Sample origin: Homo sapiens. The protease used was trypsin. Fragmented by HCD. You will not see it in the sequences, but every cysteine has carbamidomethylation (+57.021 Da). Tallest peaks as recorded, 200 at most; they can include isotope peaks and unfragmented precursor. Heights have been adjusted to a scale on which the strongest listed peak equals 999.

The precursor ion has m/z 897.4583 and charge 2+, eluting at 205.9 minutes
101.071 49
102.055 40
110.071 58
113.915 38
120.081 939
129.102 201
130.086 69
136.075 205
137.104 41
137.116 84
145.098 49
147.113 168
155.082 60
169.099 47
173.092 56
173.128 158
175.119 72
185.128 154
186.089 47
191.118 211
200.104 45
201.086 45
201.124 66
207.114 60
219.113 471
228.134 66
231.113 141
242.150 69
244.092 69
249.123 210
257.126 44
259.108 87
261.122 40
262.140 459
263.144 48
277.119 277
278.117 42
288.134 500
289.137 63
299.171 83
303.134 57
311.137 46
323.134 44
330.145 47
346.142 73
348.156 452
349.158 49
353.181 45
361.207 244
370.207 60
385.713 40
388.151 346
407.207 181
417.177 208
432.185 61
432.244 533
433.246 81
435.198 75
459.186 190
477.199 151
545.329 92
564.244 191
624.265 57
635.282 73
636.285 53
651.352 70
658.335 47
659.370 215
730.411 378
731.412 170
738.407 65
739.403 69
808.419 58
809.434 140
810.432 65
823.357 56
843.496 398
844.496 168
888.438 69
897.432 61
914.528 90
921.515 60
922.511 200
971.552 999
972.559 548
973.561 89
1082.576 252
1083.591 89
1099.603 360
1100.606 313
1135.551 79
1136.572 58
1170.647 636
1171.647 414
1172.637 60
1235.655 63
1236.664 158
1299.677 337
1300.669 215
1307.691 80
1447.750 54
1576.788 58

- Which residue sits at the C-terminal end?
  Lysine, symbol K.

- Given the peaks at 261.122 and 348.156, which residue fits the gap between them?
  A residue mass of 87.032, that of serine (S), matches the observed gap of 87.034.

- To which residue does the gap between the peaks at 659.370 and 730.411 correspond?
  With a residue mass of 71.037, alanine (A) matches the gap of 71.041.

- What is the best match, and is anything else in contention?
  1) (ac)-FASFEAQGALANIAVDK | 99%

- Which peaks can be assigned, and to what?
  971.552: y10+, 120.081: immonium F, 1170.647: y12+, 972.559: y10+ isotope, 432.244: y4+, 262.140: y2+, 348.156: b3+, 1171.647: y12+ isotope, 843.496: y8+, 730.411: y7+, 1099.603: y11+, 1299.677: y13+, 1100.606: y11+ isotope, 277.119: internal FE, 1082.576: y11-NH3+, 361.207: y3+, 659.370: y6+, 1300.669: y13+ isotope, 249.123: internal FE-CO, 129.102: y1-H2O+, 731.412: y7+ isotope, 147.113: y1+, 844.496: y8+ isotope, 185.128: internal AL, 545.329: y5+, 914.528: y9+, 973.561: y10+ 2nd isotope, 259.108: internal FE-H2O, 299.171: internal LAN, 433.246: y4+ isotope, 1135.551: b11+, 130.086: y1-NH3+, 888.438: parent-H2O++, 242.150: internal GAL, 228.134: internal NI, 370.207: internal QGAL, 624.265: b5+, 823.357: b7+, 173.092: internal EA-CO, 349.158: b3+ isotope, 101.071: immonium Q, 263.144: y2+ isotope, 186.089: internal QG, 330.145: b3-H2O+, 201.086: internal EA, 200.104: internal AQ, 257.126: internal AQG, 261.122: b2+, 102.055: immonium E